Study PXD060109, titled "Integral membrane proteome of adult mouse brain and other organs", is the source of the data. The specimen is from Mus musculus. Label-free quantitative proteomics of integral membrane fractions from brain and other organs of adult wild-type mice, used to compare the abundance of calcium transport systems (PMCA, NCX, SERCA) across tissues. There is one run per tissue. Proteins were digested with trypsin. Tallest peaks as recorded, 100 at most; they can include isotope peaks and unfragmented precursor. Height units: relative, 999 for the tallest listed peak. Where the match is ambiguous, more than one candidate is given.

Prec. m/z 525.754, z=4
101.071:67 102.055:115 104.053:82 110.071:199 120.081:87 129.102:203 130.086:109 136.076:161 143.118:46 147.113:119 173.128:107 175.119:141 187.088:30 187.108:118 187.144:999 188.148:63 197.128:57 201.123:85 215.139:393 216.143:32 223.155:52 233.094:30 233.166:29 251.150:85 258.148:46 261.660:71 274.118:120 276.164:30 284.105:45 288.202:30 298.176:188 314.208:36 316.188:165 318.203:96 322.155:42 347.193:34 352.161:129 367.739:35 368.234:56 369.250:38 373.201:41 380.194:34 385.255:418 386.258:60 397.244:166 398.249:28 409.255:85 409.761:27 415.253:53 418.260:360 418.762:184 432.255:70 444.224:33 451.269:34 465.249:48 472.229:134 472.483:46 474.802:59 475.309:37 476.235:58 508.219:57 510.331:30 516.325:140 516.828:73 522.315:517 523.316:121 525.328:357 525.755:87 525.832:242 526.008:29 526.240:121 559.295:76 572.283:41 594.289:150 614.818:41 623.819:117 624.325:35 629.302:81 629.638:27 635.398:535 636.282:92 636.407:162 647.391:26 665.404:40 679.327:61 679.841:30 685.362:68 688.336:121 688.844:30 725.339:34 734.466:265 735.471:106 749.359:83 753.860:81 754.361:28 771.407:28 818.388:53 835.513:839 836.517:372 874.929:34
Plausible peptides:
#1 DVHLEMEEIRKEDEAEK, 0.99
PTMs: none
Cleavages seen: 10 of 16
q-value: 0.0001
Source protein: Solute carrier family 2, facilitated glucose transporter member 5 (Slc2a5, Q9WV38)
Residues whose order the peaks leave open: D1-V2, I9-D13, A15-E16
Interpreted peaks:
Imm-E	102.055
Imm-M	104.053
Imm-H	110.071
y1-H2O	129.102
y1-NH3	130.086
y1	147.113
a2	187.108
y2-H2O	258.148
y3	347.193
b3	352.161
y9+++	373.201
b4	465.249
y15++++	472.229
y15++++ isotope	472.483
y4	476.235
precursor++++	525.755
precursor++++ isotope	526.008
y9++	559.295
b5	594.289
y10-H2O++	614.818
y10++	623.819
y10++ isotope	624.325
y15+++	629.302
y15+++ isotope	629.638
y11-H2O++	679.327
y11++	688.336
y11++ isotope	688.844
b6	725.339
y12++	753.860
y12++ isotope	754.361
y13++	818.388
y14++	874.929
Apparently also in the isolation window: TLTVLHPLR (2+, m/z 525.33): y1 175.119, b2 215.139, y2 288.202, b3 316.188, y3 385.255, b4 415.253, y4 522.315, y5 635.398, b6 665.404, y6 734.466, y7 835.513